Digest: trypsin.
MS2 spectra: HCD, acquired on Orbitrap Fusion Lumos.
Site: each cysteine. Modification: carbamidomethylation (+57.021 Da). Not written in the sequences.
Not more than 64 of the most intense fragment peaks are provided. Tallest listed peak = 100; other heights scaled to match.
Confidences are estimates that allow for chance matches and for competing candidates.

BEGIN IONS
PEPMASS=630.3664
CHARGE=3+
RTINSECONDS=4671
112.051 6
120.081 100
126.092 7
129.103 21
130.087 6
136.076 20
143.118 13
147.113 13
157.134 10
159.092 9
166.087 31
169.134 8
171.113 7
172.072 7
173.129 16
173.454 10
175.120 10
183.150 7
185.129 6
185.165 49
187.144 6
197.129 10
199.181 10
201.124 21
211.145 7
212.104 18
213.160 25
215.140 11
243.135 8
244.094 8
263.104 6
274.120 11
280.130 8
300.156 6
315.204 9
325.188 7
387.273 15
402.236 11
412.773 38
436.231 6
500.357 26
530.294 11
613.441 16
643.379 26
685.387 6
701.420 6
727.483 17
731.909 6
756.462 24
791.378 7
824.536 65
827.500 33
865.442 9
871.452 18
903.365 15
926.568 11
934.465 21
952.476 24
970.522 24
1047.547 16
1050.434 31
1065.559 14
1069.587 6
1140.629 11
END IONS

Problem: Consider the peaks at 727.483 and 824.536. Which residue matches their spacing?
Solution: Between the peaks lies a gap of 97.053, matching proline (P), for which the residue mass is 97.053.

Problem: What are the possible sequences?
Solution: GSLLHDIESLPNIIVLR
Assignment confidence: very high

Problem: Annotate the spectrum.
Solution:
y1+ 175.120
internal LPN 325.188
y3+ 387.273
y7++ 412.773
y4+ 500.357
y5+ 613.441
y6+ 727.483
y7+ 824.536
b8+ 865.442
b9-H2O+ 934.465
b9+ 952.476
b10-H2O+ 1047.547
b10+ 1065.559

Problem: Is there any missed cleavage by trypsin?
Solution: No.

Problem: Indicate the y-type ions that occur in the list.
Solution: y1, y3, y4, y5, y6 and y7.